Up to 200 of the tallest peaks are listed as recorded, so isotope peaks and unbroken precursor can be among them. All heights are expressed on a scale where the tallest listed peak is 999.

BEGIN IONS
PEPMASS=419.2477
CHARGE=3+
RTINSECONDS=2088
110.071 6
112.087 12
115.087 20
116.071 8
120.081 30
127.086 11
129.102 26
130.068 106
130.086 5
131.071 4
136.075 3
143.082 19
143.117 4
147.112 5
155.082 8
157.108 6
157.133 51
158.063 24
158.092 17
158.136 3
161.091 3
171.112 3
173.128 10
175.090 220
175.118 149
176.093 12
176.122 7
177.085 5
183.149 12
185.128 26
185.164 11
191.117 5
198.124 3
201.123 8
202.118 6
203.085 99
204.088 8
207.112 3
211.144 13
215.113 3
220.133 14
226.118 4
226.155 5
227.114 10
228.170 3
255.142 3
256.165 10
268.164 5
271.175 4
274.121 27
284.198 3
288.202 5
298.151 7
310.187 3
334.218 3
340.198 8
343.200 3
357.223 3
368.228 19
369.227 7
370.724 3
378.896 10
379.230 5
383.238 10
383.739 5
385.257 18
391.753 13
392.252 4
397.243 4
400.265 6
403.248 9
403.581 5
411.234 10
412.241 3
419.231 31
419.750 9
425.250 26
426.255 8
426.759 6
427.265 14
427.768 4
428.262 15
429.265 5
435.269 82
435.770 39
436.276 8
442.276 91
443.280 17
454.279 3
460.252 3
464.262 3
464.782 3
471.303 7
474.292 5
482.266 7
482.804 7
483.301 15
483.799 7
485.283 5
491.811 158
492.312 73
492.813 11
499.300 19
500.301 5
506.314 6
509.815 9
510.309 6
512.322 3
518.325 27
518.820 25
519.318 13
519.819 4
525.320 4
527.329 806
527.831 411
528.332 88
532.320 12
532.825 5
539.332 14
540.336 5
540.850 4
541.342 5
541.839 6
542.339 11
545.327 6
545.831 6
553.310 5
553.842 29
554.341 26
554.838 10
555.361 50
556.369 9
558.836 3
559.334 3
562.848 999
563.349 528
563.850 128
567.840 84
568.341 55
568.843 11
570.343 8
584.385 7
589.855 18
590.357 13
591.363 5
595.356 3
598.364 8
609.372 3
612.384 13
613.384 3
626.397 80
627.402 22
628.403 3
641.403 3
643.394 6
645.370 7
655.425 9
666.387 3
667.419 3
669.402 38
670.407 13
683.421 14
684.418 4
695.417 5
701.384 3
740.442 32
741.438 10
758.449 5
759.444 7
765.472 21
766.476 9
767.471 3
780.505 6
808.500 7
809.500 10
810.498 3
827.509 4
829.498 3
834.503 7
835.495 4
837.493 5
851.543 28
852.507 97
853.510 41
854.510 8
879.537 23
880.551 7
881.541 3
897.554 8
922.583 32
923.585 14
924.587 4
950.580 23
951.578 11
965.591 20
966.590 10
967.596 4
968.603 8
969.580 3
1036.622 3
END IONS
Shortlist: {"MAALSRALGPLR": "99%"}
Peaks accounted for:
  112.087 imm. R-NH3
  115.087 int(AA-CO)
  127.086 int(GP-CO)
  143.082 int(AA)
  143.117 int(LG-CO)
  155.082 int(GP)
  157.108 y1-H2O
  157.133 int(AL-CO)
  158.092 y1-NH3
  158.136 int(AL-CO) 13C
  171.112 int(LG)
  173.128 int(LS-CO)
  175.090 a2
  175.118 y1
  176.093 a2 13C
  176.122 y1 13C
  183.149 int(PL-CO)
  185.128 int(AL)
  201.123 int(LS)
  203.085 b2
  204.088 b2 13C
  211.144 int(PL)
  256.165 int(AAL)
  268.164 int(LGP)
  271.175 y2-NH3
  274.121 b3
  288.202 y2
  343.200 int(AALS)
  357.223 int(LSR)
  368.228 y3-NH3
  383.238 y7-NH3^2
  383.739 y7-NH3^2 13C
  385.257 y3
  391.753 y7^2
  392.252 y7^2 13C
  425.250 y4-NH3
  426.255 y4-NH3 13C
  428.262 int(ALSR)
  429.265 int(ALSR) 13C
  435.269 y8^2
  435.770 y8^2 13C
  436.276 y8^2 13C2
  442.276 y4
  443.280 y4 13C
  482.804 y9-H2O^2
  483.301 y9-NH3^2
  483.799 y9-NH3^2 13C
  491.811 y9^2
  492.312 y9^2 13C
  492.813 y9^2 13C2
  518.325 y10-H2O^2
  518.820 y10-NH3^2
  519.318 y10-NH3^2 13C
  519.819 y10-NH3^2 13C2
  527.329 y10^2
  527.831 y10^2 13C
  528.332 y10^2 13C2
  553.842 y11-H2O^2
  554.341 y11-H2O^2 13C
  554.838 y11-H2O^2 13C2
  555.361 y5
  556.369 y5 13C
  562.848 y11^2
  563.349 y11^2 13C
  563.850 y11^2 13C2
  609.372 y6-NH3
  626.397 y6
  627.402 y6 13C
  628.403 y6 13C2
  765.472 y7-NH3
  766.476 y7-NH3 13C
  852.507 y8-NH3
  853.510 y8-NH3 13C
  854.510 y8-NH3 13C2
  965.591 y9-NH3
  966.590 y9-NH3 13C
  967.596 y9-NH3 13C2
  1036.622 y10-NH3

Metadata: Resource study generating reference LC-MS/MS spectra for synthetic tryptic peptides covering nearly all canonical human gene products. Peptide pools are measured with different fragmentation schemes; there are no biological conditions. The sample: run type: standard. The data were collected using HCD fragmentation. Material: synthetic peptides.